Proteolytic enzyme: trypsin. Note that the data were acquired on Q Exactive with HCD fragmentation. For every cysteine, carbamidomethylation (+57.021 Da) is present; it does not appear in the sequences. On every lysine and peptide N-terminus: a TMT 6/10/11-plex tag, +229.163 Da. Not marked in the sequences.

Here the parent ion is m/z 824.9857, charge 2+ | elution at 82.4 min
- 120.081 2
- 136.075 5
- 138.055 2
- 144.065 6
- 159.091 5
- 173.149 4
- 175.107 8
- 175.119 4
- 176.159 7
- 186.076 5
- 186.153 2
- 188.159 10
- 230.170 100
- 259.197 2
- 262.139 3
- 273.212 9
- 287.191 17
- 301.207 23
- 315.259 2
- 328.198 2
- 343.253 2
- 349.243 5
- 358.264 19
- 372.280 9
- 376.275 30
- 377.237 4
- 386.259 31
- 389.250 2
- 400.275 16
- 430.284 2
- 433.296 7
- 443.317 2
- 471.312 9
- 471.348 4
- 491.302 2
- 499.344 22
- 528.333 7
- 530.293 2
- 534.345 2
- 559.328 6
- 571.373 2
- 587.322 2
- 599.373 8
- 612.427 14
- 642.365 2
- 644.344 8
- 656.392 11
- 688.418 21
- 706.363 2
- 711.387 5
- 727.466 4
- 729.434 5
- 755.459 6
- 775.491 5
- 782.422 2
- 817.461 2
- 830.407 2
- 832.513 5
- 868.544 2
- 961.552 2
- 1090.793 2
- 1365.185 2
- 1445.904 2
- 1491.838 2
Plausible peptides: {"GVILYGEPGTGK": "99%"}
Error: -2.0 ppm
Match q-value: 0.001
Measured neutral mass: 1647.957 Da
Residues the ladder does not order: P8-G9
Identified fragments: y1 +K (376.28), y2 +G (433.30), y3 +T (534.35), y5 +PG (688.42), y6 +E (817.46), b1 +G (287.19), b2 +V (386.26), b3 +I (499.34), b4 +L (612.43), b5 +Y (775.49), b6 +G (832.51), b7 +E (961.55), a1 (259.20), a2 (358.26), a3 (471.35), Imm-Y (136.08), intact tag (230.17)